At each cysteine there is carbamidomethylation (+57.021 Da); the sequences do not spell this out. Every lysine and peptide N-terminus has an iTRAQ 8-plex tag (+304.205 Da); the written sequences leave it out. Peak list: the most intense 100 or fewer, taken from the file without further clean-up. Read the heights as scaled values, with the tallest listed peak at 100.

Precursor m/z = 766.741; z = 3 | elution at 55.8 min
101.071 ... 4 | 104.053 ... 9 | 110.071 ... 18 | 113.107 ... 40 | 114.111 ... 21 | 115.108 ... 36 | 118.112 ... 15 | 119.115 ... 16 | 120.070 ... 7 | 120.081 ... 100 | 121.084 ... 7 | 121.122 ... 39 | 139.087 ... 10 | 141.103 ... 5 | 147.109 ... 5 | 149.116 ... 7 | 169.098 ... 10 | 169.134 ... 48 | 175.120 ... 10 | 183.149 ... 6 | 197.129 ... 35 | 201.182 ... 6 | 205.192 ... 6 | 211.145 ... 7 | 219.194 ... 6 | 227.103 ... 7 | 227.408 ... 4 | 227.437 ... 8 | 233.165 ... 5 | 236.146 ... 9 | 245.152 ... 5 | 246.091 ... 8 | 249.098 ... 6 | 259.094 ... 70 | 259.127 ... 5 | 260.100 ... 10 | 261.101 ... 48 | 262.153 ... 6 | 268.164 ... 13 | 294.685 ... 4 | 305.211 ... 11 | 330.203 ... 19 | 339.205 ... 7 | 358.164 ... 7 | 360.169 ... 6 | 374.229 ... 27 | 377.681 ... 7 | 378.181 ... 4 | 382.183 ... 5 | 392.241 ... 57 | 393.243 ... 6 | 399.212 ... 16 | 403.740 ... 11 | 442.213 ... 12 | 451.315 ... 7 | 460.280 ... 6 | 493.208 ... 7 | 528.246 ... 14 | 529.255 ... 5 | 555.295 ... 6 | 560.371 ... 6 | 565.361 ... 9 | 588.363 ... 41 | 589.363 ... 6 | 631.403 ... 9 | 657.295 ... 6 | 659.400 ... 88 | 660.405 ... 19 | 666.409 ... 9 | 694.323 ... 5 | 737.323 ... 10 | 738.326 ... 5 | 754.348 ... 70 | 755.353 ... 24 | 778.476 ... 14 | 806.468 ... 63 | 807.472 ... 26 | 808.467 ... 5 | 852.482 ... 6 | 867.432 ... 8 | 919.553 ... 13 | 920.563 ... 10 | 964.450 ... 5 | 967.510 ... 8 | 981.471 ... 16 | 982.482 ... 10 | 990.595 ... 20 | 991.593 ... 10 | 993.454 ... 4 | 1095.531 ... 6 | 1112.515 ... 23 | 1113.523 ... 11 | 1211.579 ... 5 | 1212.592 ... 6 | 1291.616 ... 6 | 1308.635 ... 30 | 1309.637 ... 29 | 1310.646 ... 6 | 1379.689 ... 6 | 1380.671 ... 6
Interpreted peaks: 104.05: imm M, 110.07: imm H, 113.11: reporter ion, 114.11: reporter ion, 115.11: reporter ion, 118.11: reporter ion, 119.12: reporter ion, 121.12: reporter ion, 141.10: AP-CO internal, 169.10: AP internal, 169.13: PV-CO internal, 175.12: y1, 183.15: LP-CO internal, 197.13: PV internal, 211.15: LP internal, 227.10: PE internal, 246.09: MN internal, 259.09: EE internal, 260.10: EE internal isotope, 262.15: y2, 268.16: PVA internal, 305.21: cleaved tag, 377.68: y6²⁺, 378.18: y6²⁺ isotope, 382.18: y3-NH3, 392.24: b1, 393.24: b1 isotope, 399.21: y3, 442.21: PVMN internal, 528.25: y4, 555.30: PVMNL internal, 560.37: a3, 588.36: b3, 589.36: b3 isotope, 631.40: a4, 657.30: y5, 659.40: b4, 660.41: b4 isotope, 737.32: y6-NH3, 738.33: y6-NH3 isotope, 754.35: y6, 755.35: y6 isotope, 778.48: a5, 806.47: b5, 807.47: b5 isotope, 867.43: y7, 919.55: b6, 920.56: b6 isotope, 964.45: y8-NH3, 981.47: y8, 982.48: y8 isotope, 990.60: b7, 991.59: b7 isotope, 1112.52: y9, 1113.52: y9 isotope, 1211.58: y10, 1212.59: y10 isotope, 1291.62: y11-NH3, 1308.64: y11, 1309.64: y11 isotope, 1310.65: y11 2nd isotope, 1379.69: y12
Peptide call: SPVAFLAPVMNLPEEHSR
Assignment confidence: 99%
Modified residues: only the fixed ones; Elemental formula: C96[13C]7H164N27[15N]O29S; Matched intensity: 74%; Bonds covered: 16 of 17; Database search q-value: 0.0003; Residues the ladder does not order: P2-V3

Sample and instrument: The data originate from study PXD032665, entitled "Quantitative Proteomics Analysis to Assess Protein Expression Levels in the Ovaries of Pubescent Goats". Sample species: Capra hircus. Sample conditions: strain: Anhui white goat; material: ovary; itraq mix: prepubertal and pubertal ovaries. The digesting enzyme was trypsin. Source instrument: Q Exactive HF.